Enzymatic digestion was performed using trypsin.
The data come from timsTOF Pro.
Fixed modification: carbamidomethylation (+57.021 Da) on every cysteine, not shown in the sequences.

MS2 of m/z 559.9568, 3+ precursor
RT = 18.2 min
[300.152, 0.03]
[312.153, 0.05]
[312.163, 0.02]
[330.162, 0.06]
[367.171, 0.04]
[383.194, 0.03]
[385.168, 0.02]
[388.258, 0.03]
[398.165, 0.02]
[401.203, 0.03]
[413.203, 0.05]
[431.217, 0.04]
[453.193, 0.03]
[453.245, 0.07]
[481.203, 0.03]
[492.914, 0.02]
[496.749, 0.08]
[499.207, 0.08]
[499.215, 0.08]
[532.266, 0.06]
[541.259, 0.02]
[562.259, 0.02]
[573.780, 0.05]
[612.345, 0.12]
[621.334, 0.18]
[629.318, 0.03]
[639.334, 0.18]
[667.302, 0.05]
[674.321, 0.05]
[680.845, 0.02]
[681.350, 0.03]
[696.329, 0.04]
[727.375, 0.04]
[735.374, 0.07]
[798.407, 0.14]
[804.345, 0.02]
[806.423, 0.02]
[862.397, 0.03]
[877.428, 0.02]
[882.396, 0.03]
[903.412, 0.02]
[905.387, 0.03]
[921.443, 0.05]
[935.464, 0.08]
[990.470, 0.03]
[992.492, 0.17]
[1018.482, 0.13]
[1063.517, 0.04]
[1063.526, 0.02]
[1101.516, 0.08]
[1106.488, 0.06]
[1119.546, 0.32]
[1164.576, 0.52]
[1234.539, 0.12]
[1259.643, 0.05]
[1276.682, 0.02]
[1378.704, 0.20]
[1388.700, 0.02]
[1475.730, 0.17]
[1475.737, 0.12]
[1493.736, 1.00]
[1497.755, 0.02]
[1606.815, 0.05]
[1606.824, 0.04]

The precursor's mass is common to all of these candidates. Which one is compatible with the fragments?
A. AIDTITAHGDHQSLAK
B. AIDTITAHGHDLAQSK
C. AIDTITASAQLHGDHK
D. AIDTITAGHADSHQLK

D, namely AIDTITAGHADSHQLK. A count of matched b and y ions gives 13 for A, 12 for B, 11 for C and 16 for D.

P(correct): 0.99
Labelled peaks: 300.152 is b3+ | 367.171 is internal TAGH | 383.194 is b4-H2O+ | 388.258 is y3+ | 401.203 is b4+ | 431.217 is internal DTIT | 496.749 is y9++ | 532.266 is y10++ | 573.780 is y11-H2O++ | 612.345 is y5+ | 639.334 is y12++ | 680.845 is y13-H2O++ | 681.350 is y13-NH3++ | 727.375 is y6+ | 798.407 is y7+ | 935.464 is y8+ | 992.492 is y9+ | 1063.526 is y10+ | 1164.576 is y11+ | 1259.643 is y12-H2O+ | 1378.704 is y13+ | 1475.730 is y14-H2O+ | 1493.736 is y14+ | 1606.815 is y15+
Probably co-isolated: TPDANPAPLSH, 2+, precursor 560.28. Ions: 453.245 is y4+ | 499.215 is b5+ | 621.334 is y6+ | 667.302 is b7+ | 735.374 is y7+ | 921.443 is y9+